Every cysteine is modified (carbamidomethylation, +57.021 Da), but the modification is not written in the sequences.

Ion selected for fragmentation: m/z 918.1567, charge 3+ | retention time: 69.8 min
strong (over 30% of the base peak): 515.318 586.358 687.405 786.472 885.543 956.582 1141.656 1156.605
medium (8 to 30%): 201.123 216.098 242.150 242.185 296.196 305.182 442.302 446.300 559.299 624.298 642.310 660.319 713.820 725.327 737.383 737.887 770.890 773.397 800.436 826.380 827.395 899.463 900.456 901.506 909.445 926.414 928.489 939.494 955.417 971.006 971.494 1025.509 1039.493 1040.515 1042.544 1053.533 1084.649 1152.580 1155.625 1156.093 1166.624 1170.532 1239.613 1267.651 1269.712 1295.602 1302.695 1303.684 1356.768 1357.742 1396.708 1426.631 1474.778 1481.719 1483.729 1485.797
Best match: ISLKPPGMDNLTESQGQAVVTAPISAK
Match probability: 0.99
Competing matches: none in contention
Monoisotopic mass: 2751.4477 Da
Error: +0.2 ppm
Intensity explained: 56%
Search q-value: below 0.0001
Neutral mass: 2751.448 Da
Ions assigned: y(3) at 305.182, y(5) at 515.318, y(6) at 586.358, y(7) at 687.405, y(8) at 786.472, y(9) at 885.543, y(10) at 956.582, y(11) at 1084.649, y(12) at 1141.656, y(13) at 1269.712, y(14) at 1356.768, y(15) at 1485.797, y(23)++ at 1156.093, b(2) at 201.123, b(4) at 442.302, b(9) at 939.494, b(10) at 1053.533, b(11) at 1166.624, b(12) at 1267.651, b(13) at 1396.708, b(14) at 1483.729, b(26)++ at 1303.684, b(3)-H2O at 296.196, internal-SQ at 216.098, internal-LK at 242.185
Likely co-fragmented peptide: LQINQSIIFCNTTQR [z=2] - b(2) at 242.150, y(7) at 926.414, y(8) at 1039.493, y(9) at 1152.580, y(10) at 1239.613, y(12) at 1481.719

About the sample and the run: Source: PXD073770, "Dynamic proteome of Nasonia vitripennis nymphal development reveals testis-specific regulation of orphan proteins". Sampled organism(s): Nasonia vitripennis. enzyme=trypsin. Spectra from Q Exactive HF.